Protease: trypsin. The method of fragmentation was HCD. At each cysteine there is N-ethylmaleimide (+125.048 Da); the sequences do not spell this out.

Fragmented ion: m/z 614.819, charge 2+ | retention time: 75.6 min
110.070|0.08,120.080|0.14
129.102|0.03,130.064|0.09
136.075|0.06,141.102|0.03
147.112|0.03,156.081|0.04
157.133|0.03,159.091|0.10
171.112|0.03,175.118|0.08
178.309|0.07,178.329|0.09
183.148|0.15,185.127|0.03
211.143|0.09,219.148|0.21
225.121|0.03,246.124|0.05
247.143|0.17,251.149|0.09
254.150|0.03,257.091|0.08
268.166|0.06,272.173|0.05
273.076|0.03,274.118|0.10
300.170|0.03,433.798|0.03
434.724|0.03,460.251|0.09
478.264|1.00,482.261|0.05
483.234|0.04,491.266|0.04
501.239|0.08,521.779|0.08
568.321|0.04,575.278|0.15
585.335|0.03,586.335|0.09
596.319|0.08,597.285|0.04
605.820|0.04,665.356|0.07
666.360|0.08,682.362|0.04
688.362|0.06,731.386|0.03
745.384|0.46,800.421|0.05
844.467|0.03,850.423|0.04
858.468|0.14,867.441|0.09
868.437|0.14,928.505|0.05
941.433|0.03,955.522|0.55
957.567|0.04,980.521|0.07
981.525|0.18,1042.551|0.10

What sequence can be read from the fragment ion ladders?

In neutral form, the 2+ precursor at m/z 614.819 has a mass of 1227.623 Da.

We read the y series from the C-terminus, starting from water plus a proton (19.018):
y1 175.118: +156.100 = R
y 460.251: +285.133 = maybe E + R, or V + W; order not shown
y 575.278: +115.027 = D
y 688.362: +113.084 = L/I
y 745.384: +57.022 = G
y 858.468: +113.084 = L/I
y 955.522: +97.054 = P
y 1042.551: +87.029 = S
Gap from the last y ion to MH+: 186.08 = W

Sequence with mass gaps: WSPLGLD[285.133 Da]R. L stands for leucine or isoleucine, which have the same mass.

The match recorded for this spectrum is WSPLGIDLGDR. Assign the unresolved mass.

- LGD: calculated 285.132, observed 285.133
Peptide mass: 1227.625 Da (calculated).

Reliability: 0.99
What each peak is:
  478.26 y(9)^2
  955.52 y(9)
  745.38 y(7)
  183.15 internal PL-28
  575.28 y(5)
  858.47 y(8)
  159.09 Imm-W
  274.12 b(2)
  1042.55 y(10)
  211.14 internal PL
  460.25 y(4)
  175.12 y(1)
  521.78 y(10)^2
  268.17 internal PLG
  688.36 y(6)
  246.12 a(2)
  605.82 parent-18^2
  171.11 internal LG